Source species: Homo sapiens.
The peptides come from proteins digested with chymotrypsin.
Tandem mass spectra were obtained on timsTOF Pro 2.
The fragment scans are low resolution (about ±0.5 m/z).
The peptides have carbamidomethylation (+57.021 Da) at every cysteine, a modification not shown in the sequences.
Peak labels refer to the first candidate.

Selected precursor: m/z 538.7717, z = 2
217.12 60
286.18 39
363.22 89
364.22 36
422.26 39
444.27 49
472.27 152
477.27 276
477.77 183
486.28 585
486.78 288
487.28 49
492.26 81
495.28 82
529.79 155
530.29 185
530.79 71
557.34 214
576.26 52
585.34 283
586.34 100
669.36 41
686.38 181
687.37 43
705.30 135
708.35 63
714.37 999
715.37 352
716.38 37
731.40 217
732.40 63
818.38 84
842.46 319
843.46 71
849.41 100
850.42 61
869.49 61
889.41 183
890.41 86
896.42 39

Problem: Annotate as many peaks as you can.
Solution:
- 714.37: b5
- 486.28: b7++
- 715.37: b5 isotope
- 842.46: b6
- 585.34: b4
- 557.34: a4
- 686.38: a5
- 529.79: parent-H2O++
- 472.27: b3
- 586.34: b4 isotope
- 363.22: y3
- 492.26: y4
- 843.46: b6 isotope
- 217.12: y2-H2O
- 444.27: a3
- 286.18: b2

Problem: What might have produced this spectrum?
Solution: REWLEKES (0.99)

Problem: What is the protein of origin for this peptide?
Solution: Thiosulfate:glutathione sulfurtransferase (TSTD1, Q8NFU3), residues 108 to 115.

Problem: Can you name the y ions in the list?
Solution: y3 and y4.